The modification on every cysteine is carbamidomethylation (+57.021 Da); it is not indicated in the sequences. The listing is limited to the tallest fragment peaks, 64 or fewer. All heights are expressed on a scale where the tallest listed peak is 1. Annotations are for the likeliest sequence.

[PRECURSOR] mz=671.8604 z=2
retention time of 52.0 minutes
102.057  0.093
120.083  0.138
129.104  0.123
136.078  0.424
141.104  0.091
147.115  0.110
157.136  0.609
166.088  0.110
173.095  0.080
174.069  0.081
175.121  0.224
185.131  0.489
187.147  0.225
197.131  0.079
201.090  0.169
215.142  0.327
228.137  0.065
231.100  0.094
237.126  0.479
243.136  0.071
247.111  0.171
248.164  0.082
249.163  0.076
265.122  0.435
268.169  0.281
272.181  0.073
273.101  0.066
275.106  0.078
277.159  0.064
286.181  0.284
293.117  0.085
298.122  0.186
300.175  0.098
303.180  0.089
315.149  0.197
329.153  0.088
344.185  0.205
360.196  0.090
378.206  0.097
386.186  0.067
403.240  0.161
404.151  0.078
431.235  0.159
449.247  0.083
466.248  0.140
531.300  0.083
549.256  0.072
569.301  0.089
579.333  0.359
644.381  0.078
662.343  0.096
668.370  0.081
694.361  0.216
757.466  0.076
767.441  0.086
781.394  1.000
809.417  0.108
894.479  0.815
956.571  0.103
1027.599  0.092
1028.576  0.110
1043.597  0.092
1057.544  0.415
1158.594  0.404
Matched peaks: y6 (781.394) | y7 (894.479) | a2 (157.136) | b2 (185.131) | int TY-CO (237.126) | int TY (265.122) | imm(Y) (136.078) | y8 (1057.544) | y9 (1158.594) | y4 (579.333) | int LT (215.142) | b3 (286.181) | b3-H2O (268.169) | int LT-CO (187.147) | y1 (175.121) | y5 (694.361) | int TY-H2O (247.111) | b4-H2O (431.235) | y3 (466.248) | int LTY (378.206) | int LTY-H2O (360.196) | y2 (303.180) | b4 (449.247) | int LT-H2O (197.131) | int YL-CO (249.163) | int YL (277.159)
Top candidate: ALTYLSDLYQR (firm)
Mods: none; Share of listed intensity explained: 68%; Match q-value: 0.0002; Neutral mass: 1341.706 Da; Residues whose order the peaks leave open: A1-L2

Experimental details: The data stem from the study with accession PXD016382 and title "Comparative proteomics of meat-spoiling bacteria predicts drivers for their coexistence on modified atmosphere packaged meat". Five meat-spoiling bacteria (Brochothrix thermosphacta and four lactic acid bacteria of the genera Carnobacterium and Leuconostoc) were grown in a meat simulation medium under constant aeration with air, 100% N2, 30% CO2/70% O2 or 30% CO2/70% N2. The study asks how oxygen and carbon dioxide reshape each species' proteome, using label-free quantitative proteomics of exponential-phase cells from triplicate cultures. Sample conditions: material: bacterial cells; medium: meat simulation medium; time: exponential growth phase. Proteolysis was carried out with trypsin. Acquired on Q Exactive HF-X with HCD.